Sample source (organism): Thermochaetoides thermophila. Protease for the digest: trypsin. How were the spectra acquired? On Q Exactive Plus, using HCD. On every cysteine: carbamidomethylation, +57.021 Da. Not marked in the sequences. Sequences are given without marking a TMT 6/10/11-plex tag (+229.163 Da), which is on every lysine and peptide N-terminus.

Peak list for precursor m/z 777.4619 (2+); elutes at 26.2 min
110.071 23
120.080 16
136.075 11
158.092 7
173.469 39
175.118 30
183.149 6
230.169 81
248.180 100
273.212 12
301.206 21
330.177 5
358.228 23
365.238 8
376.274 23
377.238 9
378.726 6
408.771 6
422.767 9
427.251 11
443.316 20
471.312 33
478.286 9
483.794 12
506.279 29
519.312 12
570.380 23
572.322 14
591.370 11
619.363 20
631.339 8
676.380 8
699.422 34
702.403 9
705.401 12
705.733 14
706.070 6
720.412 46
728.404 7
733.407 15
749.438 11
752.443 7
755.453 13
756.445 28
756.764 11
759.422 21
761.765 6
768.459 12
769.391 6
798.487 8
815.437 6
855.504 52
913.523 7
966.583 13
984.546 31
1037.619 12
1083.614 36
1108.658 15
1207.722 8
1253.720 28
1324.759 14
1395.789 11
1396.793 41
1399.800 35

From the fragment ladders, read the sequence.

Precursor (2+) at m/z 777.4619: neutral mass 1552.909 Da.

Here is the y series, read from the C-terminus and starting from water plus a proton (19.018):
y1 175.118: +156.100 = R
y ion 798.487: +623.369 = a gap, not read here
y ion 855.504: +57.017 = G
y ion 984.546: +129.042 = E
y ion 1083.614: +99.068 = V
y ion 1253.720: +170.106 = a gap, perhaps A + V, or G + L/I
MH+ exceeds the last y ion by 300.20, corresponding to A with the terminal +229.16

b-ion ladder, read starting at the N-terminus, from a single proton (1.007):
b1 301.206: +300.199 = A with the terminal +229.16
b2 358.228: +57.022 = G
b3 471.312: +113.084 = L/I
b4 570.380: +99.068 = V
b5 699.422: +129.042 = E
b6 756.445: +57.023 = G
b8 966.583: +210.138 = a gap, perhaps L/I + P
b9 1037.619: +71.036 = A
b10 1108.658: +71.039 = A
b11 1207.722: +99.064 = V
What is left from the last b ion to MH+ less water: 328.18 = a gap, not read here

The complement of y 175.118 lies 172.08 from b 1207.722: a gap, perhaps A + T

Result: AGLVEG<gap 210.138>AAV<gap 172.08>R, incomplete where a mass is shown. Leu and Ile weigh the same, so both are written L.

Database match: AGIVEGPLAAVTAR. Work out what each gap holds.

PL weighs 210.137, for the gap of 210.138.
TA weighs 172.085, for the gap of 172.08.
Total: 1552.914 Da calculated, 1552.909 Da from the precursor.

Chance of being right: 0.99
Peak annotations: {"230.169": "tag ion", "855.504": "y9", "1083.614": "y11", "699.422": "b5", "471.312": "b3", "984.546": "y10", "175.118": "y1", "756.445": "b6", "1253.720": "y13", "358.228": "b2", "570.380": "b4", "301.206": "b1", "443.316": "a3", "1108.658": "b10", "966.583": "b8", "1037.619": "b9", "273.212": "a1", "768.459": "parent-H2O++", "798.487": "y8", "1207.722": "b11", "158.092": "y1-NH3", "330.177": "y3-NH3"}